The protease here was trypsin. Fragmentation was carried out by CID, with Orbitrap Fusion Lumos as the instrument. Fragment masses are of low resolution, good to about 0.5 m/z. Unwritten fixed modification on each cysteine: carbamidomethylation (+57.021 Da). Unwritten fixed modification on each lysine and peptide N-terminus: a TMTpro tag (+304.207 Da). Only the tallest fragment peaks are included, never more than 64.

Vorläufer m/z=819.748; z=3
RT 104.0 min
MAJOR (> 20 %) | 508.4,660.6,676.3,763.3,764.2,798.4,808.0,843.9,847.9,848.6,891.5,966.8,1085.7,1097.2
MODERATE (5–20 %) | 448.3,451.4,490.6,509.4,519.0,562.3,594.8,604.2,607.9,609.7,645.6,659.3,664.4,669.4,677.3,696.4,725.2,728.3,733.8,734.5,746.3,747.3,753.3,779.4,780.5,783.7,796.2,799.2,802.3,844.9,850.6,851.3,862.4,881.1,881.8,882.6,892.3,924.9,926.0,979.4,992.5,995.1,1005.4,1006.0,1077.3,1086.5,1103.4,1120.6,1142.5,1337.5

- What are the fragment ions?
  448.3 = y3 +CIR; 562.3 = y4 +N; 676.3 = y5 +N; 763.3 = y6 +S; 862.4 = y7 +V; 1120.6 = y9 +EE; 779.4 = b4; 850.6 = b5 +A; 979.4 = b6 +E; 1337.5 = b10; 669.4 = b10++; 733.8 = b11++ +E; 798.4 = b12++ +E; 847.9 = b13++ +V; 891.5 = b14++ +S; 1005.4 = b16++ +NN; 1085.7 = b17++ +C; 1142.5 = b18++ +I; 746.3 = y6-NH3; 1103.4 = y9-NH3; 660.6 = b10-H2O++; 882.6 = b14-H2O++; 677.3 = y5 13C; 764.2 = y6 13C; 780.5 = b4 13C

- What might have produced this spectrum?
  1. LFDVAEGSTLEEVSNNCIR (confidence 99%)

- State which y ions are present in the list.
  y3, y4, y5, y6, y7 and y9.

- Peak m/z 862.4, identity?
  m/z 862.4 = y7; the last 7 residues (VSNNCIR), charge 1+.

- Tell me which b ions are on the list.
  b4, b5, b6, b10, b11, b12, b13, b14, b16, b17 and b18.